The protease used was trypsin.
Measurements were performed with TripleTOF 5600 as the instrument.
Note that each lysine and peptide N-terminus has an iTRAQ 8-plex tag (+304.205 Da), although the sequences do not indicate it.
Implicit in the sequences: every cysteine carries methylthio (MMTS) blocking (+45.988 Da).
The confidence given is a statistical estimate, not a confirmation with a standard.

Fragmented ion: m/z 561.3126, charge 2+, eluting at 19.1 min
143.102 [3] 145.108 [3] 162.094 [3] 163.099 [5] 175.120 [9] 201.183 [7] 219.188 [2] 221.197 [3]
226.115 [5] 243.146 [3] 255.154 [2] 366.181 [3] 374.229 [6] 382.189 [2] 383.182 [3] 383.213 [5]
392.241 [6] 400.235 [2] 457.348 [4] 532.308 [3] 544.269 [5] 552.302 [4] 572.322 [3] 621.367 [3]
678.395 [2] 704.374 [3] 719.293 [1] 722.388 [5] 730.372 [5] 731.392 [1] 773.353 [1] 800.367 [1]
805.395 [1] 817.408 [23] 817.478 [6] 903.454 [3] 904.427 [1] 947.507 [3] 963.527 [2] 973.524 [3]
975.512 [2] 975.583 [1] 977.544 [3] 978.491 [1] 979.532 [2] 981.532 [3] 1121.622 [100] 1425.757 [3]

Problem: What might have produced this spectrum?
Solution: SGTATPQR
Chance of being right: 0.95
Could also be: none close

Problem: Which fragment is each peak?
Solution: 175.120 y1; 400.235 y3; 572.322 y5; 730.372 y7; 392.241 b1; 722.388 b5; 947.507 b7; 532.308 b3-H2O; 704.374 b5-H2O; 552.302 precursor-H2O 2+; 1121.622 precursor

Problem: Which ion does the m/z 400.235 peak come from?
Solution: mz=400.235; ion=y3; description=the last 3 residues (PQR), charge 1+

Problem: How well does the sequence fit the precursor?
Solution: The deviation from the calculated m/z of 561.3144 is -3.3 ppm.